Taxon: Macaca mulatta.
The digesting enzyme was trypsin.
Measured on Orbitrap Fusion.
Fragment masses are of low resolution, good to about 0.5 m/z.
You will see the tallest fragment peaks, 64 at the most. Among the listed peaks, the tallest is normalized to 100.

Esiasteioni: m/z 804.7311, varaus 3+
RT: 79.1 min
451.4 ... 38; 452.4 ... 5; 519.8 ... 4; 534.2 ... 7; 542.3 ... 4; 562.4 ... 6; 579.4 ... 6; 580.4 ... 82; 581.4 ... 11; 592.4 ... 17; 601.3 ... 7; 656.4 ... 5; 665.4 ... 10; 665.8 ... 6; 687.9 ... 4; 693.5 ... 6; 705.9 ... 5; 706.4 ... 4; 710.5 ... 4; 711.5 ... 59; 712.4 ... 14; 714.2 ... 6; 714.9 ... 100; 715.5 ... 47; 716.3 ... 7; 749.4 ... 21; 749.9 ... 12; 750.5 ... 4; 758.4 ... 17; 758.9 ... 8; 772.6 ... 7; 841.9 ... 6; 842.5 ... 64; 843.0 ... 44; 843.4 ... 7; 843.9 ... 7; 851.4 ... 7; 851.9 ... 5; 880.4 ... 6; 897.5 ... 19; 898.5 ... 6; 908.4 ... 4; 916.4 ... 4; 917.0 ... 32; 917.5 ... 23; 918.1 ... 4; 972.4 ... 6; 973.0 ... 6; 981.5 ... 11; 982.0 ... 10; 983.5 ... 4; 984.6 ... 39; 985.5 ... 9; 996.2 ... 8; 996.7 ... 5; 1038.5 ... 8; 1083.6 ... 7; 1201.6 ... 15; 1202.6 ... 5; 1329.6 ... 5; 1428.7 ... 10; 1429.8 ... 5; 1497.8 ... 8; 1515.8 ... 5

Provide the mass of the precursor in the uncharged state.
2411.171 Da, obtained as 3 × (m/z − 1.00728).

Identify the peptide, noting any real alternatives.
(+304.21)-GTC(+57.02)EQGTYQVSWMEK(+304.21)
Match probability: 99%

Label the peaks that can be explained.
- 714.9: b10++
- 580.4: y2
- 842.5: b12-H2O++
- 711.5: y3
- 984.6: y5
- 451.4: y1
- 917.0: b13++
- 749.4: b11-H2O++
- 897.5: y4
- 758.4: b11++
- 592.4: b8-H2O++
- 1201.6: b8
- 712.4: y3 M+1
- 581.4: y2 M+1
- 981.5: b14++
- 665.4: b9++
- 1428.7: b10
- 985.5: y5 M+1
- 1038.5: b7
- 1497.8: b11-H2O
- 1083.6: y6
- 601.3: b8++
- 851.4: b12++
- 562.4: y2-H2O
- 880.4: b5
- 898.5: y4 M+1
- 693.5: y3-H2O
- 452.4: y1 M+1
- 705.9: b10-H2O++
- 1329.6: b9
- 1202.6: b8 M+1
- 1515.8: b11
- 1429.8: b10 M+1
- 656.4: b9-H2O++
- 542.3: y6++
- 687.9: y8++
- 519.8: b7++

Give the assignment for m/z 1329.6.
m/z 1329.6 is due to b9, that is, the first 9 residues (GTCEQGTYQ), charge 1+.

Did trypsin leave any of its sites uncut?
None were missed.

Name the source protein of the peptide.
Progranulin (GRN, F7HAN1), residues 333 to 347; it is shared, with other genes numbering 1.

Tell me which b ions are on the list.
b5, b7, b8, b9, b10, b11, b12, b13 and b14.